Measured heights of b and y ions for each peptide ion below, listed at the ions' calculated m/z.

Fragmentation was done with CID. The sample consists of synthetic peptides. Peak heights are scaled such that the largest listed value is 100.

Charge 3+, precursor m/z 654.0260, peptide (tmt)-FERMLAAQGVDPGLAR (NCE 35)
[453.757,1] (b5++)
[489.276,2] (b6++)
[506.281,1] (b2)
[513.314,100] (y5)
[524.794,2] (b7++)
[588.823,3] (b8++)
[617.334,2] (b9++)
[666.868,3] (b10++)
[724.382,66] (b11++)
[784.431,2] (y8)
[801.419,2] (b13++)
[857.961,3] (b14++)
[893.480,3] (b15++)
[1048.581,1] (b7)

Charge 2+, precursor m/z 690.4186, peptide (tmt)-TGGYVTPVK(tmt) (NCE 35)
[331.218,13] (b1)
[376.276,67] (y1)
[388.239,7] (b2)
[445.261,14] (b3)
[475.344,6] (y2)
[496.803,4] (y7++)
[525.313,2] (y8++)
[572.397,100] (y3)
[608.324,59] (b4)
[673.445,82] (y4)
[707.393,47] (b5)
[772.513,33] (y5)
[808.440,67] (b6)
[905.493,1] (b7)
[935.576,11] (y6)
[992.598,11] (y7)
[1004.561,31] (b8)
[1049.619,29] (y8)

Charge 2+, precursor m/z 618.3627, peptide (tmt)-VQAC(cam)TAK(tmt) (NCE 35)
[329.239,56] (b1)
[354.699,2] (y4++)
[376.276,51] (y1)
[390.218,3] (y5++)
[447.313,32] (y2)
[454.247,3] (y6++)
[457.297,52] (b2)
[528.334,29] (b3)
[548.361,32] (y3)
[688.365,23] (b4)
[708.391,49] (y4)
[779.428,66] (y5)
[789.413,18] (b5)
[860.450,24] (b6)
[907.487,100] (y6)

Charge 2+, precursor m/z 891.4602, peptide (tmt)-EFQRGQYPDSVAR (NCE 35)
[345.224,1] (y3)
[359.213,2] (b1)
[432.257,68] (y4)
[506.281,2] (b2)
[569.796,2] (b7++)
[618.322,1] (b8++)
[634.340,3] (b3)
[638.823,1] (y11++)
[644.336,6] (y6)
[675.836,13] (b9++)
[712.357,34] (y12++)
[719.352,6] (b10++)
[768.886,6] (b11++)
[790.441,9] (b4)
[804.404,10] (b12++)
[807.400,4] (y7)
[847.462,8] (b5)
[935.458,1] (y8)
[975.521,4] (b6)
[992.480,17] (y9)
[1138.584,7] (b7)
[1350.664,100] (b9)
[1423.708,2] (y12)
[1536.764,2] (b11)
[1607.802,11] (b12)

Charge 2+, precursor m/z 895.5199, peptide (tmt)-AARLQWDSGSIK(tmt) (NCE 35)
[301.207,1] (b1)
[376.276,18] (y1)
[489.360,4] (y2)
[511.279,1] (y7++)
[528.346,4] (b3)
[535.801,3] (b7++)
[576.392,3] (y3)
[633.413,5] (y4)
[641.430,2] (b4)
[651.344,2] (b10++)
[707.886,2] (b11++)
[720.445,97] (y5)
[745.420,2] (y11++)
[769.488,4] (b5)
[835.472,10] (y6)
[955.568,4] (b6)
[1021.552,8] (y7)
[1070.594,100] (b7)
[1149.610,3] (y8)
[1157.626,2] (b8)
[1214.648,1] (b9)
[1262.694,5] (y9)
[1301.680,3] (b10)
[1414.764,16] (b11)
[1489.832,1] (y11)

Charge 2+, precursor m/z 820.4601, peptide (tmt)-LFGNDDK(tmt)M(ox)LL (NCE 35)
[343.254,29] (b1)
[490.323,14] (b2)
[624.853,29] (b7++)
[698.371,14] (b8++)
[749.479,57] (y4)
[754.913,43] (b9++)
[776.414,57] (b5)
[864.506,29] (y5)
[891.441,100] (b6)
[1297.666,29] (y9)

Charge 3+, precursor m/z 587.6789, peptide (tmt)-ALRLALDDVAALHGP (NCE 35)
[173.092,1] (y2)
[310.151,5] (y3)
[423.235,1] (y4)
[491.816,22] (b7++)
[494.272,3] (y5)
[504.261,1] (y10++)
[539.780,5] (y11++)
[549.329,100] (b8++)
[565.309,6] (y6)
[570.393,8] (b3)
[598.864,3] (b9++)
[634.382,15] (b10++)
[664.378,4] (y7)
[669.901,73] (b11++)
[726.443,85] (b12++)
[730.915,1] (y14++)
[779.405,4] (y8)
[794.972,9] (b13++)
[823.483,3] (b14++)
[1451.878,1] (b12)

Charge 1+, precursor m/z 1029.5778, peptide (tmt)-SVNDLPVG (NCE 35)
[317.202,2] (b1)
[416.271,5] (b2)
[530.314,5] (b3)
[645.341,100] (b4)
[758.425,55] (b5)
[855.477,2] (b6)
[954.546,2] (b7)

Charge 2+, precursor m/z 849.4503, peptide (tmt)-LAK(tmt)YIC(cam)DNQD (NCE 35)
[343.254,4] (b1)
[414.291,3] (b2)
[524.352,6] (b5++)
[604.367,11] (b6++)
[651.204,2] (y5)
[661.881,100] (b7++)
[718.902,23] (b8++)
[764.288,1] (y6)
[771.549,9] (b3)
[782.932,45] (b9++)
[934.613,7] (b4)
[1047.697,9] (b5)
[1207.727,2] (b6)
[1284.609,2] (y8)
[1322.754,4] (b7)
[1355.646,4] (y9)
[1436.797,1] (b8)

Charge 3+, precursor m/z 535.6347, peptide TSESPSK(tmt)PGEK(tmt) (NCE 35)
[189.087,1] (b2)
[281.674,2] (y3++)
[330.200,18] (y4++)
[376.276,3] (y1)
[405.162,7] (b4)
[473.756,100] (b7++)
[502.214,1] (b5)
[505.318,2] (y2)
[508.829,3] (y5++)
[522.282,3] (b8++)
[550.793,1] (b9++)
[552.345,2] (y6++)
[562.340,2] (y3)
[600.871,42] (y7++)
[615.314,3] (b10++)
[644.387,17] (y8++)
[659.393,62] (y4)
[708.909,8] (y9++)
[946.504,4] (b7)

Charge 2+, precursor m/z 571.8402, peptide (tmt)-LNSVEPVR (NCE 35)
[175.119,11] (y1)
[343.254,12] (b1)
[371.240,65] (y3)
[457.297,8] (b2)
[500.283,3] (y4)
[544.329,9] (b3)
[599.351,4] (y5)
[643.398,15] (b4)
[686.383,24] (y6)
[772.440,100] (b5)
[800.426,22] (y7)
[869.493,4] (b6)
[968.561,25] (b7)

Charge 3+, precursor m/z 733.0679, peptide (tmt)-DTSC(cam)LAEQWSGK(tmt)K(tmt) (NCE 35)
[345.197,27] (b1)
[367.270,7] (y2++)
[376.276,30] (y1)
[395.781,7] (y3++)
[446.245,10] (b2)
[532.337,47] (y5++)
[533.277,13] (b3)
[596.366,67] (y6++)
[693.307,27] (b4)
[696.406,33] (y8++)
[752.948,13] (y9++)
[790.555,33] (y3)
[806.392,30] (b5)
[832.963,17] (y10++)
[876.479,33] (y11++)
[877.587,100] (y4)
[911.464,40] (b12++)
[927.003,50] (y12++)
[1006.471,43] (b7)
[1063.666,27] (y5)
[1134.530,23] (b8)
[1191.725,7] (y6)
[1320.768,10] (y7)